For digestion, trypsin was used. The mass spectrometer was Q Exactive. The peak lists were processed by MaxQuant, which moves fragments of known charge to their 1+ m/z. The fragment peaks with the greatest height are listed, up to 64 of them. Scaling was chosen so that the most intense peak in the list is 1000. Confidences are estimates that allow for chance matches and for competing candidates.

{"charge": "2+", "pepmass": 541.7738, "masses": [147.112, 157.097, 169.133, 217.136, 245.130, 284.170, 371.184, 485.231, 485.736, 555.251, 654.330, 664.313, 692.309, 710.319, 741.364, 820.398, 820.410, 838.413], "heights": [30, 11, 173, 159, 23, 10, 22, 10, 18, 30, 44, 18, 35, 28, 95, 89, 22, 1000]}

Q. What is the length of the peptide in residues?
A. It contains 9 residues.

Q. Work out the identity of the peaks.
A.
mz,ion
147.112,y1 +K
284.170,y2 +H
654.330,y5 +NQQ
741.364,y6 +S
371.184,y6++
838.413,y7 +P
485.231,y8++ +M
245.130,b2 +LM
820.410,y7-H2O
217.136,a2
555.251,internal PSNQQ
692.309,internal PSNQQH

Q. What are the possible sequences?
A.
- LMPSNQQHK (confidence 99%)

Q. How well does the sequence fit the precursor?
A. The calculated value is m/z 541.7742, and the resulting error is -0.8 ppm.

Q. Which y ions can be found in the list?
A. y1, y2, y5, y6, y7 and y8.